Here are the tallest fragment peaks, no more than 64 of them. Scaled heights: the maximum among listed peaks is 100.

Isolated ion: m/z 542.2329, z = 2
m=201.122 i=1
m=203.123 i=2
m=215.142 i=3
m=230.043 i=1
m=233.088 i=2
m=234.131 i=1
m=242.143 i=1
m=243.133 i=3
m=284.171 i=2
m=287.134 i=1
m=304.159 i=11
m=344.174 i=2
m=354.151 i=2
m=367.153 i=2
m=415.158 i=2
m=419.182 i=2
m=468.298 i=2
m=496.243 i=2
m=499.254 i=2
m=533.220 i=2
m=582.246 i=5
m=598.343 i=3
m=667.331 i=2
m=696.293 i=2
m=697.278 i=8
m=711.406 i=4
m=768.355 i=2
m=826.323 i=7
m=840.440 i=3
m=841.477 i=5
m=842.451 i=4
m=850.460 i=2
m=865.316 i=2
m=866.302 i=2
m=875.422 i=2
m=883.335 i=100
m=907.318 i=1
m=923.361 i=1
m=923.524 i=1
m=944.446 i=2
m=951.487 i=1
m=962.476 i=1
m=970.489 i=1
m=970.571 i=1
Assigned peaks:
304.159,y2 +ER
419.182,y3 +D
883.335,y7
201.122,b2 +SI
287.134,y2-NH3
533.220,p-H2O++
Leading candidate: SISEM[+15.9949]TDER
Estimated probability: 60%
Competing matches: other [40%]

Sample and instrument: Organism(s): Oncorhynchus mykiss. Recorded for this sample: material: posterior intestinal mucosa; treatment: Yersinia ruckeri biotype 2 (A7959-11) bath exposure; time: 3 days post exposure; extract: FASP tryptic digest. Digestion: trypsin. The instrument was TripleTOF 5600.